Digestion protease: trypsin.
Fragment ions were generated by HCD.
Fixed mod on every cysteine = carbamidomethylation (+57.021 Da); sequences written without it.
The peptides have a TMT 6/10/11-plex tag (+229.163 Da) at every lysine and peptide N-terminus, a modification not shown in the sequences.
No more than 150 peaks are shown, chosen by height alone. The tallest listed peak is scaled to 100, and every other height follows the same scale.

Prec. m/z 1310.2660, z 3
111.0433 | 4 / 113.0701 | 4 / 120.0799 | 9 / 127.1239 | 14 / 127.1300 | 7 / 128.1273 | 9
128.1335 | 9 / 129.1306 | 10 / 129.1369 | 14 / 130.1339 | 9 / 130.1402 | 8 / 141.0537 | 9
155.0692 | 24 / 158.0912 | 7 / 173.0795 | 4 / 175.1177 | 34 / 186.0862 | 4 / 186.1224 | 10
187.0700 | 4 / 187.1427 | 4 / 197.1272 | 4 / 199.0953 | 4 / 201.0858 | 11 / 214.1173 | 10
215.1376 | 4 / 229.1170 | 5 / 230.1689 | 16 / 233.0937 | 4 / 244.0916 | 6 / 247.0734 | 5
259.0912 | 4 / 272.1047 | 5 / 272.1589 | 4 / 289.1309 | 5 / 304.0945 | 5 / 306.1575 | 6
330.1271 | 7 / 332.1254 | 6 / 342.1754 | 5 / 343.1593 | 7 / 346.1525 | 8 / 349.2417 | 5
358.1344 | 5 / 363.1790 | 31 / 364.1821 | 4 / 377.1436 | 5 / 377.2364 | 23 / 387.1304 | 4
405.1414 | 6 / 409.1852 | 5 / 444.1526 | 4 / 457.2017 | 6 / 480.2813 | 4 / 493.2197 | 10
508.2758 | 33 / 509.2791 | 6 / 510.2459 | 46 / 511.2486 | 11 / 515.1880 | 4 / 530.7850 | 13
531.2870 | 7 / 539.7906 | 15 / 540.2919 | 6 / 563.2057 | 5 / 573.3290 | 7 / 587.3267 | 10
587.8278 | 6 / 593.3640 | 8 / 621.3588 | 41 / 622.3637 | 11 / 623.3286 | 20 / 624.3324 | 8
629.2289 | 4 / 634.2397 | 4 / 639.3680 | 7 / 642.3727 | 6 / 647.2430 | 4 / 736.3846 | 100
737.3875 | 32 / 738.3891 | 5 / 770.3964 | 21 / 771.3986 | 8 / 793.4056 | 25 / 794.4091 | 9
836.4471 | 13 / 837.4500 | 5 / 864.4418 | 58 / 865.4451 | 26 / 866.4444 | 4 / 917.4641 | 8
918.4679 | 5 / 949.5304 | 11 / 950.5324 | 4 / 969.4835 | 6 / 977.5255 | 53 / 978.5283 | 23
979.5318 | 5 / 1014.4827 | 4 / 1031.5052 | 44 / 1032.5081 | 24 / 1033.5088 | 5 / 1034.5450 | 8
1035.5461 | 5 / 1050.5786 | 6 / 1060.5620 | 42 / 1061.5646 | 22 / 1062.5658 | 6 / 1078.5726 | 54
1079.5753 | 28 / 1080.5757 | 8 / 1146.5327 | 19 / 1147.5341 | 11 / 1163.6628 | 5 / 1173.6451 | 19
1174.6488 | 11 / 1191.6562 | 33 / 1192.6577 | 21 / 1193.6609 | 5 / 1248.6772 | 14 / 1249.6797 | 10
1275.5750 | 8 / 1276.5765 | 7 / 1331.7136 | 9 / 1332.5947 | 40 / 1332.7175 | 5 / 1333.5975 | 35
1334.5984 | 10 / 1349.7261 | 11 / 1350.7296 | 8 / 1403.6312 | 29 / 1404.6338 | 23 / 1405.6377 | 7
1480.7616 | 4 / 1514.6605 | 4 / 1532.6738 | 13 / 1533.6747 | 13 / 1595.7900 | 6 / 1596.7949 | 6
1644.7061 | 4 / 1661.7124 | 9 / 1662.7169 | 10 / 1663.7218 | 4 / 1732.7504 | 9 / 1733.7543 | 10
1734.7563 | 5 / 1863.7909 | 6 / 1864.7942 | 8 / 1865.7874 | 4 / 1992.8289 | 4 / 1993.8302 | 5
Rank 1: FMLN(+0.98)GALTIGTMDGANVEMAEEAGEDNFFIFGMR - 99%
Modifications: deamidation on N4; Monoisotopic mass: 3927.8031 Da; Matched intensity: 90%; Bond coverage: 30 of 33; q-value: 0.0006; Measured neutral mass: 3927.776 Da
Fragment assignments: 120.0799 immonium F, 127.1239 reporter, 127.1300 reporter, 128.1273 reporter, 128.1335 reporter, 129.1306 reporter, 129.1369 reporter, 130.1339 reporter, 130.1402 reporter, 158.0912 y1-NH3, 175.1177 y1, 186.0862 internal AN, 186.1224 internal NV-CO, 187.0700 internal GE, 187.1427 internal LT-CO, 197.1272 internal LT-H2O, 201.0858 internal AE, 214.1173 internal NV, 215.1376 internal LT, 229.1170 internal LN(+0.98), 230.1689 tag ion, 233.0937 internal TM, 244.0916 internal N(+0.98)GA, 247.0734 internal MD, 259.0912 internal EE, 272.1589 internal TIG, 289.1309 y2-NH3, 304.0945 internal MDG, 306.1575 y2, 330.1271 internal AEE, 332.1254 internal EMA, 342.1754 internal GANV, 343.1593 internal NVE, 346.1525 y3-NH3, 349.2417 a1, 358.1344 internal DGAN, 363.1790 y3, 364.1821 y3 M+1, 377.1436 internal DNF, 377.2364 b1, 405.1414 internal GTMD, 409.1852 internal NFF, 480.2813 a2, 493.2197 y4-NH3, 508.2758 b2, 509.2791 b2 M+1, 510.2459 y4, 511.2486 y4 M+1, 593.3640 a3, 621.3588 b3, 622.3637 b3 M+1, 623.3286 y5, 624.3324 y5 M+1, 736.3846 b4, 737.3875 b4 M+1, 738.3891 b4 M+2, 770.3964 y6, 771.3986 y6 M+1, 793.4056 b5, 794.4091 b5 M+1, 836.4471 a6, 837.4500 a6 M+1, 864.4418 b6, 865.4451 b6 M+1, 866.4444 b6 M+2, 917.4641 y7, 918.4679 y7 M+1, 949.5304 a7, 950.5324 a7 M+1, 977.5255 b7, 978.5283 b7 M+1, 979.5318 b7 M+2, 1014.4827 y8-NH3, 1031.5052 y8, 1032.5081 y8 M+1, 1033.5088 y8 M+2, 1050.5786 a8, 1060.5620 b8-H2O, 1061.5646 b8-H2O M+1, 1062.5658 b8-H2O M+2, 1078.5726 b8, 1079.5753 b8 M+1, 1080.5757 b8 M+2, 1146.5327 y9, 1147.5341 y9 M+1, 1163.6628 a9, 1173.6451 b9-H2O, 1174.6488 b9-H2O M+1, 1191.6562 b9, 1192.6577 b9 M+1, 1193.6609 b9 M+2, 1248.6772 b10, 1249.6797 b10 M+1, 1275.5750 y10, 1276.5765 y10 M+1, 1331.7136 b11-H2O, 1332.5947 y11, 1332.7175 b11-H2O M+1, 1333.5975 y11 M+1, 1334.5984 y11 M+2, 1349.7261 b11, 1350.7296 b11 M+1, 1403.6312 y12, 1404.6338 y12 M+1, 1405.6377 y12 M+2, 1480.7616 b12, 1514.6605 y13-H2O, 1532.6738 y13, 1533.6747 y13 M+1, 1595.7900 b13, 1596.7949 b13 M+1, 1661.7124 y14, 1662.7169 y14 M+1, 1663.7218 y14 M+2, 1732.7504 y15, 1733.7543 y15 M+1, 1734.7563 y15 M+2, 1863.7909 y16, 1864.7942 y16 M+1, 1865.7874 y16 M+2, 1992.8289 y17, 1993.8302 y17 M+1